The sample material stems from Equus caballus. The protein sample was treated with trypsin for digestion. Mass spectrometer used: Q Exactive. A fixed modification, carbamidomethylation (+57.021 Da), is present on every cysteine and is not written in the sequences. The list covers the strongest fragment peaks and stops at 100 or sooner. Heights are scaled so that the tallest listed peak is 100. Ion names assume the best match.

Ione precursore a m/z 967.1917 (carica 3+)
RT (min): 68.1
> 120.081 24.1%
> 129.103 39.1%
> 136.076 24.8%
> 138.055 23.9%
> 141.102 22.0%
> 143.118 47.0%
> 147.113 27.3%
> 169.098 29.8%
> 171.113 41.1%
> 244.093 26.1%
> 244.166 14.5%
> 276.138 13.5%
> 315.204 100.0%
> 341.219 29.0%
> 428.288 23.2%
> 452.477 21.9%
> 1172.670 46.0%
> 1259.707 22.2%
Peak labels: 147.113 is y_1 +K | 315.204 is y_3 +PA | 428.288 is y_4 +L | 1172.670 is y_11 | 1259.707 is y_12 +S | 171.113 is b_2 +AV | 129.103 is y_1-H2O | 143.118 is a_2 | 141.102 is internal PA-CO | 169.098 is internal PA | 244.093 is internal DQ | 276.138 is internal M(ox)K | 341.219 is internal NLL | 136.076 is Imm-Y
Possible sequences:
#1 AVDQSVLLM(ox)KPEAELSPASVYNLLPAK (30%)
#2 AVDQSVLLMKP(ox)EAELSPASVYNLLPAK (30%)
The fragments leave the site open.